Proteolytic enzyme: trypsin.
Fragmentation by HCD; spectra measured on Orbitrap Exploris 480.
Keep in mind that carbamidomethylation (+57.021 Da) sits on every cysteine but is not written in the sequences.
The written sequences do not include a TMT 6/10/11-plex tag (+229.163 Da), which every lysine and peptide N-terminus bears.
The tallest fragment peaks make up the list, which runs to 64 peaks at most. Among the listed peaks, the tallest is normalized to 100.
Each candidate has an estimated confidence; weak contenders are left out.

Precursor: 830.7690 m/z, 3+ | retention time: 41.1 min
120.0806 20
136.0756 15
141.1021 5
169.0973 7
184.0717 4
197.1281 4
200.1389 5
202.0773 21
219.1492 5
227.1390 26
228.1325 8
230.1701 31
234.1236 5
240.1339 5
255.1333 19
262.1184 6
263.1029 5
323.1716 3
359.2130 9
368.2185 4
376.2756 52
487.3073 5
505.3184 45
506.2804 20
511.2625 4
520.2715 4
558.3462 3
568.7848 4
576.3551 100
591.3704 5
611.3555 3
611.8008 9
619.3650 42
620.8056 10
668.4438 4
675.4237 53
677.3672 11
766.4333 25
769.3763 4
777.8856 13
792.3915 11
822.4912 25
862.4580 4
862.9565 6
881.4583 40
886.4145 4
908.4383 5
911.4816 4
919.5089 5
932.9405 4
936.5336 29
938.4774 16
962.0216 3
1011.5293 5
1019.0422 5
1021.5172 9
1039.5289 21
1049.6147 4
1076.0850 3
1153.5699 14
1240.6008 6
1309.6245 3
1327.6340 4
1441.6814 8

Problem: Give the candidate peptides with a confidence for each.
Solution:
1. EFIFDGTNSSNLNFVAEK (0.99)

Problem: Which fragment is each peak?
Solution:
ion	m/z
y1+	376.28
y2+	505.32
y3+	576.36
y4+	675.42
y5+	822.49
y6+	936.53
y7+	1049.61
b1+	359.21
b2+	506.28
b3+	619.37
b4+	766.43
b5+	881.46
b6+	938.48
b7+	1039.53
b8+	1153.57
b9+	1240.60
b10+	1327.63
b11+	1441.68
y2-H2O+	487.31
y3-H2O+	558.35
y6-NH3+	919.51
b7-H2O+	1021.52
b10-H2O+	1309.62
a3+	591.37
a7+	1011.53
internal NL-CO	200.14
internal NL	228.13
internal NF-CO	234.12
internal NF	262.12
internal FD	263.10
Imm-F	120.08
intact tag	230.17